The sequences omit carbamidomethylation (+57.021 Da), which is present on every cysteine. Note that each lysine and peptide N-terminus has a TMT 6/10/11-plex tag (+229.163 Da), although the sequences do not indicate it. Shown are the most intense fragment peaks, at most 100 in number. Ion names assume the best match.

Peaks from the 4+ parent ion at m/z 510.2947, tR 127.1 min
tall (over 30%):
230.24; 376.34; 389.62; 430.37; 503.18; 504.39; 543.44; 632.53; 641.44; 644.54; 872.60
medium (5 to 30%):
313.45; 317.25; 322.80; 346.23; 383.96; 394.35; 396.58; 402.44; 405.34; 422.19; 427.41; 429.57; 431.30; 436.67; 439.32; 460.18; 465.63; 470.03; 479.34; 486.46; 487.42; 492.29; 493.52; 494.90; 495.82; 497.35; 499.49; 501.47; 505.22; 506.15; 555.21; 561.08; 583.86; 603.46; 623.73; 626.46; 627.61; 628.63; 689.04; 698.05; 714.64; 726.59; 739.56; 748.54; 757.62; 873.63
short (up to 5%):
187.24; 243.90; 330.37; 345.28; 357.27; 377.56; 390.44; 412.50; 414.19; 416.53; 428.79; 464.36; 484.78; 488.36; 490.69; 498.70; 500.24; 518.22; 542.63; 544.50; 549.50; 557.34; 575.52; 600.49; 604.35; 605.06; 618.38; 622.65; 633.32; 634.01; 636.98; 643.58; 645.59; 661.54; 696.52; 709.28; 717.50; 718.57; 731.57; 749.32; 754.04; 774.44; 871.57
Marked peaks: none made
Assignment: unassigned

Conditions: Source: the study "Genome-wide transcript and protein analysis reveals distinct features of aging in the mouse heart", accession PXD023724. Origin (species): Mus musculus. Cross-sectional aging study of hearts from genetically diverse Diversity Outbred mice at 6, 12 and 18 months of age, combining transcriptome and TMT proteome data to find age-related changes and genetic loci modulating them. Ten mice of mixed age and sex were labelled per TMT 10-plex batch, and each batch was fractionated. Protease: trypsin. The mass spectrometer used was Orbitrap Fusion, with CID as the fragmentation method. Fragment tolerance: 0.5 m/z.